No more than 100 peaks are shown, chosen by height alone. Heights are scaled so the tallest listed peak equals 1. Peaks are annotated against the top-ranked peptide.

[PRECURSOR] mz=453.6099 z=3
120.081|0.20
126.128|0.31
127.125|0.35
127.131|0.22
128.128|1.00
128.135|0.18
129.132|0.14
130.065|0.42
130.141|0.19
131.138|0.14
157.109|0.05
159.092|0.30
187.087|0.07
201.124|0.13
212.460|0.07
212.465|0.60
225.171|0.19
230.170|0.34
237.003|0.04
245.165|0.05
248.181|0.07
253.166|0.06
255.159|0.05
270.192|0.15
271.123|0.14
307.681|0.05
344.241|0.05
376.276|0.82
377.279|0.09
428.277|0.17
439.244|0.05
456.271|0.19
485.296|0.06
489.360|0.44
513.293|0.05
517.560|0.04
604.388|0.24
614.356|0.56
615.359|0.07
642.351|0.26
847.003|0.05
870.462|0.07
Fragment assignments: 376.276 -> y1 +K[TMT6plex]; 489.360 -> y2 +L; 604.388 -> y3 +D; 270.192 -> b2 +RL; 456.271 -> b3 +W; 642.351 -> b4 +W; 870.462 -> b6 +LD; 253.166 -> b2-17; 439.244 -> b3-17; 428.277 -> a3; 614.356 -> a4; 159.092 -> immonium W; 230.170 -> intact tag; 126.128 -> reporter; 127.125 -> reporter; 127.131 -> reporter; 128.128 -> reporter; 128.135 -> reporter; 129.132 -> reporter; 130.141 -> reporter; 131.138 -> reporter; 377.279 -> y1 M+1; 615.359 -> a4 M+1
Leading candidate: RLWWLDLK[TMT6plex] 99%
Mods: a TMT 6/10/11-plex tag on K8
Molecular formula: C64[13C]4H104N15[15N]O13
Explained intensity: 73%
Protein match: Hemopexin (Hpx, Q91X72)
Protein positions: 377-384
Organism: Mus musculus
Neutral mass: 1357.808 Da
Stretches of unproven order: R1-L2

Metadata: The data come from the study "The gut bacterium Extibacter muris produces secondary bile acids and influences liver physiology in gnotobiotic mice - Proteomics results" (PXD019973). organism=Mus musculus. Experimental condition: material: liver. Digestion was done with trypsin. Instrument | Q Exactive HF.